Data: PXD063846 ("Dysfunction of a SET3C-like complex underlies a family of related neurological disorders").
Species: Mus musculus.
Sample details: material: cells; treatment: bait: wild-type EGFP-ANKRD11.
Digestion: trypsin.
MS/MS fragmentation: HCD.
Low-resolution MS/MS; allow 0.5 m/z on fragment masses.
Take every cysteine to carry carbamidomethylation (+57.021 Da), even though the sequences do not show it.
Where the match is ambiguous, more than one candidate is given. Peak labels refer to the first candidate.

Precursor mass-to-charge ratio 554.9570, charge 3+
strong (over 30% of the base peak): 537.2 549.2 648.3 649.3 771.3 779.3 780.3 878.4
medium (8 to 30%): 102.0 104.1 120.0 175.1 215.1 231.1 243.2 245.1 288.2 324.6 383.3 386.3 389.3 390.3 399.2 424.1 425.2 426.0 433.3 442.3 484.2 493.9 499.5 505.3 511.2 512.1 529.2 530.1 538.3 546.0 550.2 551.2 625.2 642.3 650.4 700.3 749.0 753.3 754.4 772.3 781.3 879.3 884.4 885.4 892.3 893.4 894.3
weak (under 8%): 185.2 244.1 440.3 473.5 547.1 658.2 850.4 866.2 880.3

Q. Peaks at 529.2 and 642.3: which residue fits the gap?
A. The residue matching the gap of 113.1 is leucine or isoleucine (L/I), residue mass 113.1.

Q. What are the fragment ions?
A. Imm-M = 104.1 | y1+ = 175.1 | y2+ = 288.2 | y5++ = 324.6 | b7++ = 386.3 | y3+ = 389.3 | y6++ = 390.3 | y8++ or b5-H2O+ = 511.2 | b5-NH3+ = 512.1 | b5+ = 529.2 | y4+ = 549.2 | y4+ M+1 = 550.2 | b6+ = 642.3 | y5+ = 648.3 | y5+ M+1 = 649.3 | b7+ = 771.3 | b7+ M+1 = 772.3 | y6+ = 779.3 | y6+ M+1 = 780.3 | b8+ = 884.4 | b8+ M+1 = 885.4 | y7+ = 892.3 | y7+ M+1 = 893.4

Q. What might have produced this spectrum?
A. QESALIELMVCTIR - 99%

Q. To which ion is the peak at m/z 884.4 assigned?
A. m/z 884.4: b8+, the first 8 residues (QESALIEL), charge 1+.

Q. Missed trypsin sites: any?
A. No.

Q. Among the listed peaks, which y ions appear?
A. y1, y2, y3, y4, y5, y6 and y7.